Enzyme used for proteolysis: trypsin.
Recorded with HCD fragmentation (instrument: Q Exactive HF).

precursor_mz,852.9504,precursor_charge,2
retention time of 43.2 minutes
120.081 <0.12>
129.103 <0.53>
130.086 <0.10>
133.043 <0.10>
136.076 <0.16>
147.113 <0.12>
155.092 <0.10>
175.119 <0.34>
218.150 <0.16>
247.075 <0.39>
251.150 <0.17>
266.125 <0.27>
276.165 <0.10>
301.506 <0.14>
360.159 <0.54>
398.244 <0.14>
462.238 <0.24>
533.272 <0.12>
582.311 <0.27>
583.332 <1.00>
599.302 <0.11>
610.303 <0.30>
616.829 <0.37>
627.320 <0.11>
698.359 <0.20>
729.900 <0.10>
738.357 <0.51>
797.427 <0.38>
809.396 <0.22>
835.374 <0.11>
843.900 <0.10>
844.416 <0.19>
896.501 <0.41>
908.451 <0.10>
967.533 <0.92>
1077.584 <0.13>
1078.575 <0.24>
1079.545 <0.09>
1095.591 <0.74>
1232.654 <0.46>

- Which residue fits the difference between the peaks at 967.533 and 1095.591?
  Gap of 128.058 observed, consistent with residue mass 128.059 for glutamine (Q).

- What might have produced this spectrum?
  {"MDLLHQAVVDGHITR": "very strong"}

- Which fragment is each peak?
  y1 (175.12) | y2 (276.17) | y5 (583.33) | y6 (698.36) | y7 (797.43) | y8 (896.50) | y9 (967.53) | y10 (1095.59) | y11 (1232.65) | y11++ (616.83) | b2 (247.08) | b3 (360.16) | b5 (610.30) | b6 (738.36) | b7 (809.40) | y10-H2O (1077.58) | y10-NH3 (1078.58) | a5 (582.31) | int(LH) (251.15) | int(HQ) (266.13)

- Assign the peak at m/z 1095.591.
  m/z: 1095.591 | Ion: y10 | Description: the last 10 residues (QAVVDGHITR), charge 1+

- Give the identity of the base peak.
  m/z: 583.332 | Ion: y5 | Description: the last 5 residues (GHITR), charge 1+

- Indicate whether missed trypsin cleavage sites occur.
  No missed sites.

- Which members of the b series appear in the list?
  b2, b3, b5, b6 and b7.